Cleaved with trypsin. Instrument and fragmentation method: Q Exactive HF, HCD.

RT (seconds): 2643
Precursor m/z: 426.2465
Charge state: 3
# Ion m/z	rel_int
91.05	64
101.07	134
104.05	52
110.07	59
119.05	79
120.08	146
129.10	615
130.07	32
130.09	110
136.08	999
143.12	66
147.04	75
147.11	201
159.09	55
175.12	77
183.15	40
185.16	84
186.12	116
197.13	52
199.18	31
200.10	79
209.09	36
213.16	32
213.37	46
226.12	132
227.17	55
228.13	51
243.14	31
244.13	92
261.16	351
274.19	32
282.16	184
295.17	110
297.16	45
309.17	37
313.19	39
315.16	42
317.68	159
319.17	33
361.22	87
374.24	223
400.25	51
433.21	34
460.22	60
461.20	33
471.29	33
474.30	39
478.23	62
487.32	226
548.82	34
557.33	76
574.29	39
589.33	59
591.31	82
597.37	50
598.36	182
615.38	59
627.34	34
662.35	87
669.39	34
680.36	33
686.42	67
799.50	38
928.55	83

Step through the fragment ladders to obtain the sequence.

The precursor at m/z 426.2465, charge 3+, has a neutral mass of 1275.718 Da.

The y ladder begins at 19.018 (water plus a proton) and is read from the C-terminus:
y1 147.11: +128.09 = K
y2 261.16: +114.05 = N
y3 374.24: +113.08 = L/I
y4 487.32: +113.08 = L/I
y5 615.38: +128.06 = Q
y6 686.42: +71.04 = A
y7 799.50: +113.08 = L/I
y8 928.55: +129.05 = E
Gap from the last y ion to MH+: 348.17 = an open gap

We read the b series from the N-terminus, starting from a proton (1.007):
b? 478.23: +477.22 = an open gap
b? 591.31: +113.08 = L/I
b? 662.35: +71.04 = A

Putting the steps together: {348.17}ELAQLLNK. This is not a full sequence. Mass does not tell L from I, so L stands for either.

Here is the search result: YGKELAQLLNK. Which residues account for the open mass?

- YGK: calculated 348.180, observed 348.17
Calculated mass 1275.719 Da; observed 1275.718 Da.

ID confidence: 0.99
Peak assignments: y1+ (147.11); y2+ (261.16); y3+ (374.24); y4+ (487.32); y5+ (615.38); y6+ (686.42); y7+ (799.50); y7++ (400.25); y8+ (928.55); b4+ (478.23); b5+ (591.31); b6+ (662.35); y1-H2O+ (129.10); y1-NH3+ (130.09); y2-H2O+ (243.14); y2-NH3+ (244.13); y5-NH3+ (598.36); y6-NH3+ (669.39); y10-NH3++ (548.82); b4-H2O+ (460.22); b4-NH3+ (461.20); b5-NH3+ (574.29); GK internal (186.12); LL-CO internal (199.18); AQ internal (200.10); LL internal (227.17); LN internal (228.13); GKE-H2O internal (297.16); LAQ internal (313.19); GKE internal (315.16); Imm-Q (101.07); Imm-Y (136.08)